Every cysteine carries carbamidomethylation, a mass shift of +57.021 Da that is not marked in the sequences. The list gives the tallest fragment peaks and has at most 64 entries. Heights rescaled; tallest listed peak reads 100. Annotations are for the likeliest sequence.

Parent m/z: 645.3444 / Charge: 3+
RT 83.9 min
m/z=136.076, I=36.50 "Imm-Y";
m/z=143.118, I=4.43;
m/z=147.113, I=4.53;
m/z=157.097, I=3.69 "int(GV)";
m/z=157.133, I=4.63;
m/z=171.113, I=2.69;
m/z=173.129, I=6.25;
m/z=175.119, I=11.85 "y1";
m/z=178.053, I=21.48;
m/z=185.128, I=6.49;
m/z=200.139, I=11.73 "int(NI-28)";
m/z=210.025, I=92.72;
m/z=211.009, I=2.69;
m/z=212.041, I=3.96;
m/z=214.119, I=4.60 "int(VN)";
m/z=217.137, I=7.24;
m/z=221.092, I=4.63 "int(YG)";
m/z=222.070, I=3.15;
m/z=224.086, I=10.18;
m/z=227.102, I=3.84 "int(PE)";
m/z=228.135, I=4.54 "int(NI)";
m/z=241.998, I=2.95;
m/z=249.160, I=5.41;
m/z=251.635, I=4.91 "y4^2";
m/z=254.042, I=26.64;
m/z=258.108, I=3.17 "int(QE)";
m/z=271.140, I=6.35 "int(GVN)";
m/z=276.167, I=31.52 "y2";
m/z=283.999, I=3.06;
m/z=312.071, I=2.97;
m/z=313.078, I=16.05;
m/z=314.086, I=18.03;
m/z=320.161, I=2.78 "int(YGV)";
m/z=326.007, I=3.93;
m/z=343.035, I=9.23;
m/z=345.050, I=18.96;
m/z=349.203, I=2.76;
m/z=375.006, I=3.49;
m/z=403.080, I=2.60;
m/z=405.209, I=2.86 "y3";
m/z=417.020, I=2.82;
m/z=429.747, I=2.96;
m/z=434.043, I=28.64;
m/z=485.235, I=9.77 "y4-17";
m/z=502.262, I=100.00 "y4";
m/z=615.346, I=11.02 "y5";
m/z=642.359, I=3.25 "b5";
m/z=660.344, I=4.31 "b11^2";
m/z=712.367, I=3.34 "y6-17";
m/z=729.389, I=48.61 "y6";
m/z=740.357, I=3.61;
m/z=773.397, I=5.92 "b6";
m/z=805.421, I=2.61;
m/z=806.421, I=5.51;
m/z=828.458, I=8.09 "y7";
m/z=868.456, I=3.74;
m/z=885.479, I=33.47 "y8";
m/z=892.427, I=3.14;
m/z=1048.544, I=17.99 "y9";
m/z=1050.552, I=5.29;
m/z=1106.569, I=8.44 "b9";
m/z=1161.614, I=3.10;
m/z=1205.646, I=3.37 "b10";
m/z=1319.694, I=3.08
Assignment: KKQEQMLYGVNIPETR
Confidence in the match: 99%
Other contenders: -
Mods: none; Elemental formula: C84H140N24O26S; Theoretical neutral mass: 1933.0091 Da; Precursor mass error: +1.2 ppm; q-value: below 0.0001; Protein match: Uncharacterized protein (LtaPh_2005600, A0A640KEI6); Protein's organism: Leishmania tarentolae; Residues whose order the peaks leave open: K1-Q5

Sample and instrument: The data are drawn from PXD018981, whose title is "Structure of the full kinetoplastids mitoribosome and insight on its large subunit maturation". The study's record names Leishmania tarentolae and Trypanosoma cruzi cruzi. Protease: trypsin. Mass spectrometer Q Exactive, fragmentation HCD.